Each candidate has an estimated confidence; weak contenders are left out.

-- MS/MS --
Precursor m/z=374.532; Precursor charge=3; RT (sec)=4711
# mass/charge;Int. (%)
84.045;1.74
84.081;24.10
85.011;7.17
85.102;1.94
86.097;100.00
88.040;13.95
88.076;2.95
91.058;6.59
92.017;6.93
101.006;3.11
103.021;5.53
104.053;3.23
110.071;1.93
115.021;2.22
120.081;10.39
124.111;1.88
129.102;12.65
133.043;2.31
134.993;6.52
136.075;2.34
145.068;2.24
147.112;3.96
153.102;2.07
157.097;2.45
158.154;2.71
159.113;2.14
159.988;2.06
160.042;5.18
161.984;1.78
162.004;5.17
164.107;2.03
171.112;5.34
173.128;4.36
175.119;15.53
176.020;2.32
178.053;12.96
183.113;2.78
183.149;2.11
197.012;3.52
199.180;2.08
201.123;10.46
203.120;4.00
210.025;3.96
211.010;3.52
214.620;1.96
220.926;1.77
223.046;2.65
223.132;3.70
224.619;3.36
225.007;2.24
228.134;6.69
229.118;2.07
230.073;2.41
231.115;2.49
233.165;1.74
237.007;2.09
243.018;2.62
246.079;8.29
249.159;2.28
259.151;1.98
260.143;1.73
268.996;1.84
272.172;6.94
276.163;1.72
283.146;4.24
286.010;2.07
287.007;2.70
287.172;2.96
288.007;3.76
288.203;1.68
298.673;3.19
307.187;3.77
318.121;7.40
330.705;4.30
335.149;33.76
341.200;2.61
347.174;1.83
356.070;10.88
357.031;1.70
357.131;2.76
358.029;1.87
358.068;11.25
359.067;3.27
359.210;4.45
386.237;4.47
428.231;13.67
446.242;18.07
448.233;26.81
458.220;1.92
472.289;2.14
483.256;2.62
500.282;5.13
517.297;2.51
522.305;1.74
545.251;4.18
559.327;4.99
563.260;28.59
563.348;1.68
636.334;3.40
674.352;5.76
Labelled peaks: 175.12: y1 | 335.15: y2 | 448.23: y3 | 224.62: y3^2 | 563.26: y4 | 260.14: b2 | 359.21: b3 | 446.24: b4 | 559.33: b5 | 674.35: b6 | 318.12: y2-NH3 | 545.25: y4-H2O | 341.20: b3-H2O | 428.23: b4-H2O | 214.62: b4-H2O^2 | 173.13: internal-SL-CO | 183.11: internal-SL-H2O | 201.12: internal-SL | 203.12: internal-MV-CO | 229.12: internal-LD | 231.12: internal-MV | 84.08: immonium K-NH3 | 86.10: immonium L/I | 88.04: immonium D | 104.05: immonium M | 133.04: immonium C(cam)
First choice: KMVSLDIC[+57.0215]R [99%]
Elemental formula: C46H84N14O14S2
Monoisotopic mass: 1120.5733 Da
Intensity explained: 55%
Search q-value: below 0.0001
Measured neutral mass: 1120.574 Da
Residues the ladder does not order: K1-M2

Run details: Organisms in this study: Homo sapiens and Mus musculus. Enzymatic digestion was performed using trypsin. Acquisition instrument: Q Exactive.